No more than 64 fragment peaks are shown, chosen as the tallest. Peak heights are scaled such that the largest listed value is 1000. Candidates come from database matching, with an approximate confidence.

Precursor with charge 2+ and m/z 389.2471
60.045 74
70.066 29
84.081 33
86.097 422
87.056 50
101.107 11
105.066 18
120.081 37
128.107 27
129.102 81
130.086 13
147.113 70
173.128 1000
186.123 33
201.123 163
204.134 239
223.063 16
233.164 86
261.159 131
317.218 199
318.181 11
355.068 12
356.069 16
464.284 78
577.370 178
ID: SILFLGK
Probability correct: 50%
Other contenders: SLLFLGK, 50%
Neutral mass: 776.480 Da
Annotation under the best match: {"60.045": "a1", "84.081": "immonium K-NH3", "86.097": "immonium L/I", "101.107": "immonium K", "120.081": "immonium F", "129.102": "y1-H2O", "130.086": "y1-NH3", "147.113": "y1", "173.128": "a2", "186.123": "y2-H2O", "201.123": "b2", "204.134": "y2", "233.164": "internal-LF-CO", "261.159": "internal-LF", "317.218": "y3", "318.181": "internal-FLG", "464.284": "y4", "577.370": "y5"}

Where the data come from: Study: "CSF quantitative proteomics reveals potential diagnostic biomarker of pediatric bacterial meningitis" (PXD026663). The sample was prepared from Homo sapiens. Conditions of this sample: material: cerebrospinal fluid. The digesting enzyme was trypsin. Source instrument: Q Exactive. These are deconvoluted peaks, so an ion of higher charge, the precursor included, can appear at its 1+ m/z.